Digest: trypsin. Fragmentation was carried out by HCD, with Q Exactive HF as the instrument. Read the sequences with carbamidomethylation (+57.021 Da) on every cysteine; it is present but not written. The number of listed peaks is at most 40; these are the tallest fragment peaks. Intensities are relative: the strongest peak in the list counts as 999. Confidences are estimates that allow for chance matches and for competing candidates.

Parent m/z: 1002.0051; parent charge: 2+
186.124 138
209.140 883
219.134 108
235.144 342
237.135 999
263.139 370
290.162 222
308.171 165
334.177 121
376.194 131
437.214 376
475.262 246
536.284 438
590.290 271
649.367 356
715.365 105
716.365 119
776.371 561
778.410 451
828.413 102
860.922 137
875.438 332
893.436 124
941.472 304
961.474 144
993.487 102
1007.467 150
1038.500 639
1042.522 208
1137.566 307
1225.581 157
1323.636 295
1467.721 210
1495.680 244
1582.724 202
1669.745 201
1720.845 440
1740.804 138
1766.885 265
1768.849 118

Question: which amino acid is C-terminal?
Leucine or isoleucine (L/I).

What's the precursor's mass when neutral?
2001.996 Da, the result of (m/z minus 1.00728) times 2.

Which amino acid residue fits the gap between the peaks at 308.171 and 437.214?
For a gap of 129.043, the match is glutamate (E), with residue mass 129.043.

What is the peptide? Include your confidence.
HVAEVLEYTKDEQLESL (99%)

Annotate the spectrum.
209.140 a2, 219.134 y2, 237.135 b2, 290.162 b3-H2O, 308.171 b3, 437.214 b4, 536.284 b5, 649.367 b6, 778.410 b7, 828.413 b14^2+, 941.472 b8, 993.487 parent-NH3^2+, 1042.522 b9, 1467.721 y12, 1766.885 y15

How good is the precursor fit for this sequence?
Error +3.1 ppm vs. calculated m/z 1002.0020.

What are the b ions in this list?
b2, b3, b4, b5, b6, b7, b8, b9 and b14.

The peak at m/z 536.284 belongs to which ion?
That peak, m/z 536.284, is b5: the first 5 residues (HVAEV), charge 1+.